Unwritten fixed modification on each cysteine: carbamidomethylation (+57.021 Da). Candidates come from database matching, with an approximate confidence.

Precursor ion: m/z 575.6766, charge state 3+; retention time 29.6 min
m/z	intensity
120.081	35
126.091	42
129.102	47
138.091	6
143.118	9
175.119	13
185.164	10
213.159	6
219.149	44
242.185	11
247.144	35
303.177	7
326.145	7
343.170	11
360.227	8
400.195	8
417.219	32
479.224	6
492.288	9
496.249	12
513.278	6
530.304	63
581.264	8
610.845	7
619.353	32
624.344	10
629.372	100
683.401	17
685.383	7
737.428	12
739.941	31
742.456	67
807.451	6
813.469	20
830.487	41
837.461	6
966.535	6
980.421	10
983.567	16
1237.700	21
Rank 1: VFIKPGNGK(ac)IVINQR
Confidence: medium
Marked peaks: 120.081 imm F, 126.091 imm K(ac)-NH3, 143.118 imm K(ac), 175.119 y1, 185.164 internal IV-CO, 213.159 internal IV, 219.149 a2, 242.185 internal IK, 247.144 b2, 303.177 y2, 326.145 internal PGNG, 360.227 b3, 400.195 y3-NH3, 417.219 y3, 492.288 b9++, 496.249 internal PGNGK(ac), 513.278 y4-NH3, 530.304 y4, 610.845 y11-NH3++, 619.353 y11++, 629.372 y5, 683.401 y12++, 739.941 y13++, 742.456 y6, 966.535 b9-NH3, 983.567 b9, 1237.700 y11

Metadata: Recorded for this sample: method: data-dependent acquisition. Protease for the digest: trypsin. The technique used to fragment the peptides was HCD.